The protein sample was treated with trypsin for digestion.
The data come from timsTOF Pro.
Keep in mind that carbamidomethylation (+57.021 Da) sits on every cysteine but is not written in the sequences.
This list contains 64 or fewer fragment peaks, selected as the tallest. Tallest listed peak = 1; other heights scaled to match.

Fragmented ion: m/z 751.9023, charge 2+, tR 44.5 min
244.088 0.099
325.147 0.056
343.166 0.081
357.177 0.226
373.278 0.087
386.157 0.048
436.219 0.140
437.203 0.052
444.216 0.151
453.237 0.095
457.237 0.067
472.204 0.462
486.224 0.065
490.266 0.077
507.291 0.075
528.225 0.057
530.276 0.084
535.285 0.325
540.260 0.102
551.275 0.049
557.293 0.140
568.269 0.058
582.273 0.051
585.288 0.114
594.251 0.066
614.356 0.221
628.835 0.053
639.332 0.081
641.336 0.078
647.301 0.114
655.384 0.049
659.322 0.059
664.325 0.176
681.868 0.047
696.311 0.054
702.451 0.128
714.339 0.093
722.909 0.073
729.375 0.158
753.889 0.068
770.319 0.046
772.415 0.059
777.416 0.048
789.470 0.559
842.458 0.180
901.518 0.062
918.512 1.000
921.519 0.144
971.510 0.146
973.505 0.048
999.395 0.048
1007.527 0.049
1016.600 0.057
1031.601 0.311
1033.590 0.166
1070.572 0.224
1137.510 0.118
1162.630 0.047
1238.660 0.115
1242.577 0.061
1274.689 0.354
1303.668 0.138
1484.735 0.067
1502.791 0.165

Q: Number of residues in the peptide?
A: It has 13 residues.

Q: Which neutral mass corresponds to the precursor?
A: First m/z − 1.00728, then × 2: 1501.790 Da.

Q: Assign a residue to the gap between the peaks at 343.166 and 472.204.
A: Taking the difference yields 129.038, in agreement with glutamate (E), residue mass 129.043.

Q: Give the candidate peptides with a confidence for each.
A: DINELESESLLIK, probability 99%

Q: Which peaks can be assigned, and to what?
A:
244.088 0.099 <none>
325.147 0.056 <b3-H2O>
343.166 0.081 <b3>
357.177 0.226 <internal-INE>
373.278 0.087 <y3>
386.157 0.048 <none>
436.219 0.140 <none>
437.203 0.052 <none>
444.216 0.151 <none>
453.237 0.095 <none>
457.237 0.067 <none>
472.204 0.462 <b4>
486.224 0.065 <internal-NELE>
490.266 0.077 <none>
507.291 0.075 <y9-H2O 2+>
528.225 0.057 <none>
530.276 0.084 <none>
535.285 0.325 <none>
540.260 0.102 <none>
551.275 0.049 <none>
557.293 0.140 <a5>
568.269 0.058 <b5-NH3>
582.273 0.051 <none>
585.288 0.114 <b5>
594.251 0.066 <none>
614.356 0.221 <none>
628.835 0.053 <y11-H2O 2+>
639.332 0.081 <none>
641.336 0.078 <none>
647.301 0.114 <none>
655.384 0.049 <none>
659.322 0.059 <none>
664.325 0.176 <none>
681.868 0.047 <none>
696.311 0.054 <b6-H2O>
702.451 0.128 <y6>
714.339 0.093 <b6>
722.909 0.073 <none>
729.375 0.158 <none>
753.889 0.068 <none>
770.319 0.046 <none>
772.415 0.059 <none>
777.416 0.048 <none>
789.470 0.559 <y7>
842.458 0.180 <none>
901.518 0.062 <none>
918.512 1.000 <y8>
921.519 0.144 <none>
971.510 0.146 <none>
973.505 0.048 <none>
999.395 0.048 <none>
1007.527 0.049 <none>
1016.600 0.057 <none>
1031.601 0.311 <y9>
1033.590 0.166 <none>
1070.572 0.224 <none>
1137.510 0.118 <none>
1162.630 0.047 <none>
1238.660 0.115 <none>
1242.577 0.061 <none>
1274.689 0.354 <y11>
1303.668 0.138 <none>
1484.735 0.067 <none>
1502.791 0.165 <p>

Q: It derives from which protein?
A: Transcriptional regulator, DeoR family (SAMN05444388_109146, A0A1M5S788), residues 48 to 60; it is shared, with other genes numbering 1.